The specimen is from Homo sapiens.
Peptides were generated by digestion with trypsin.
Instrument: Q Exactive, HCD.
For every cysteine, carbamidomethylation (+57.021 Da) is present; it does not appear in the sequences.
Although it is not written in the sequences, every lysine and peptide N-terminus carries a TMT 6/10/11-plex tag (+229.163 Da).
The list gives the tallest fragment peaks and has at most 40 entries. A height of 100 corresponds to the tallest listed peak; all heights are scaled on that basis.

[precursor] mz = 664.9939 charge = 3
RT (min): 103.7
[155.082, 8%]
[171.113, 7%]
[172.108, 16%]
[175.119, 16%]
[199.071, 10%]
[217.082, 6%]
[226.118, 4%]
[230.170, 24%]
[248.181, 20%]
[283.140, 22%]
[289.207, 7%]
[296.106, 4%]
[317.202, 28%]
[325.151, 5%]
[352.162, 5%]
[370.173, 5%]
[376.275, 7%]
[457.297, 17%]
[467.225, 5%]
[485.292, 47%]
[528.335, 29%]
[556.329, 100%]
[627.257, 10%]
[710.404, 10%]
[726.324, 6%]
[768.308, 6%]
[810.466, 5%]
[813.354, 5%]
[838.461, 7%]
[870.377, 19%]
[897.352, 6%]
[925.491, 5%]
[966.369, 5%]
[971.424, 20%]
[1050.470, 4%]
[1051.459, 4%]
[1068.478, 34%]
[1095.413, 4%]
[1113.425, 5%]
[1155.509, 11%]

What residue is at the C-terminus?
Arginine, written R.

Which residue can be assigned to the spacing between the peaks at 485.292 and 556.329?
That is a gap of 71.037, so it matches alanine (A) (residue mass 71.037).

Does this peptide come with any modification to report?
No.

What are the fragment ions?
175.12 (y1), 467.23 (y3), 627.26 (y4), 726.32 (y5), 813.35 (y6), 870.38 (y7), 971.42 (y8), 1068.48 (y9), 1155.51 (y10), 317.20 (b1), 485.29 (b3), 556.33 (b4), 710.40 (b6), 838.46 (b7), 925.49 (b8), 1050.47 (y9-H2O), 1051.46 (y9-NH3), 289.21 (a1), 457.30 (a3), 528.34 (a4), 810.47 (a7), 155.08 (internal PG), 226.12 (internal APG), 283.14 (internal PGQ), 370.17 (internal PGQS), 230.17 (cleaved tag)

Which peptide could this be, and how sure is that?
SPAAPGQSPTGSVCYER [confident]

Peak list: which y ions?
y1, y3, y4, y5, y6, y7, y8, y9 and y10.

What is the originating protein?
Cold shock domain-containing protein E1 (CSDE1, O75534), residues 116 to 132.